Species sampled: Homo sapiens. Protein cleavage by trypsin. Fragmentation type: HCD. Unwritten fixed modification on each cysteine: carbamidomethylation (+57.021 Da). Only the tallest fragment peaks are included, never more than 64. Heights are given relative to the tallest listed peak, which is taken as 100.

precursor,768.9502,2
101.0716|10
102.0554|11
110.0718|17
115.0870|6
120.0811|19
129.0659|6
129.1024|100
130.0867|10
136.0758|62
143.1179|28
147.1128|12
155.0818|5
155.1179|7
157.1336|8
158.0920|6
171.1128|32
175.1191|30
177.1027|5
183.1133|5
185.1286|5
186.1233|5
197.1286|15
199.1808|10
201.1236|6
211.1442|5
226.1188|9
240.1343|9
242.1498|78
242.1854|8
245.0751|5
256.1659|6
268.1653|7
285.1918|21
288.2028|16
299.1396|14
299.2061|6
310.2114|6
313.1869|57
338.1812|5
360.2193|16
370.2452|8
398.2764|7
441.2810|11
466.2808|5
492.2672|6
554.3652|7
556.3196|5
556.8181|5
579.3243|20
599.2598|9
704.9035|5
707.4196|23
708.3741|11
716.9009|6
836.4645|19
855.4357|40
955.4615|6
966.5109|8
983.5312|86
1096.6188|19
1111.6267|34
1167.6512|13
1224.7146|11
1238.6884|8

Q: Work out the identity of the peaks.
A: 175.1191 y(1)+ | 338.1812 y(2)+ | 579.3243 y(5)+ | 708.3741 y(6)+ | 855.4357 y(7)+ | 983.5312 y(8)+ | 492.2672 y(8)++ | 1096.6188 y(9)+ | 1167.6512 y(10)+ | 1238.6884 y(11)+ | 704.9035 y(13)++ | 186.1233 b(2)+ | 299.2061 b(3)+ | 370.2452 b(4)+ | 441.2810 b(5)+ | 554.3652 b(6)+ | 158.0920 y(1)-NH3+ | 966.5109 y(8)-NH3+ | 242.1498 internal GLA | 256.1659 internal LAA | 313.1869 internal GLAA | 102.0554 immonium E | 120.0811 immonium F | 136.0758 immonium Y

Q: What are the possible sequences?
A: KGLAAIKFEGAIYR
Certainty: 0.90

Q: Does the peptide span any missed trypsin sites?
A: Missed cleavage count: 2; located after K1 and K7.